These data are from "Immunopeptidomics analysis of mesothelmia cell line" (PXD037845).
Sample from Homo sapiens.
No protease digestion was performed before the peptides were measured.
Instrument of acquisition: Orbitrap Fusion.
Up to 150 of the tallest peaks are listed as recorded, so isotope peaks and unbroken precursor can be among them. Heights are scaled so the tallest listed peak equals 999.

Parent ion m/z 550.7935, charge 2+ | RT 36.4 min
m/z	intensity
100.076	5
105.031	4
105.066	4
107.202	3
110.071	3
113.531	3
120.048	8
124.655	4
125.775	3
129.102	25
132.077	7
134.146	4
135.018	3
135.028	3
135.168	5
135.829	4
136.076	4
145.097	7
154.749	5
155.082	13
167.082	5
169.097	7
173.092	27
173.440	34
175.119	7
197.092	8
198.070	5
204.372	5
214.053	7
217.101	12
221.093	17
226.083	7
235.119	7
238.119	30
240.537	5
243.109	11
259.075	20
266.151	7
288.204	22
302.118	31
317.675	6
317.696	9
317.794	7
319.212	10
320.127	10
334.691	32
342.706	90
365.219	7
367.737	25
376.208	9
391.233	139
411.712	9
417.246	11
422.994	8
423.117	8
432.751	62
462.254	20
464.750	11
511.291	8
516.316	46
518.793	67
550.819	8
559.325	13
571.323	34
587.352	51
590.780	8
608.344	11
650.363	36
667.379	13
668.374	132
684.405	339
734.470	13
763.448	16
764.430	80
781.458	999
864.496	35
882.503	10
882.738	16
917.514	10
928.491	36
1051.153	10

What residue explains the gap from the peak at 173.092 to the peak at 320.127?
Between the peaks lies a gap of 147.035, matching methionine (M) with oxidation, for which the residue mass is 147.035.

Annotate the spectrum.
y2 +RL = 288.20; y3 +E = 417.25; y4 +V = 516.32; y5 +A = 587.35; y6 +P = 684.41; y6(2+) = 342.71; y7 +P = 781.46; y7(2+) = 391.23; y8 +M(+15.99) = 928.49; y8(2+) = 464.75; b2 +AT = 173.09; b3 +M(+15.99) = 320.13; y6-NH3 = 667.38; y7-H2O = 763.45; y7-NH3 = 764.43; y8-CH4SO = 864.50; y8-CH4SO(2+) = 432.75; b2-H2O = 155.08; b3-H2O = 302.12; a2 = 145.10; p-CH4SO(2+) = 518.79; PA internal = 169.10; PPA internal = 266.15; PPAV internal = 365.22; PPAVER internal = 650.36

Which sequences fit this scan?
ATM(+15.99)PPAVERL [99%]

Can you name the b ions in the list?
b2 and b3.

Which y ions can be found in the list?
y2, y3, y4, y5, y6, y7 and y8.

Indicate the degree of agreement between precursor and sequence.
The calculated m/z equals 550.7921; accordingly, the error equals +2.6 ppm.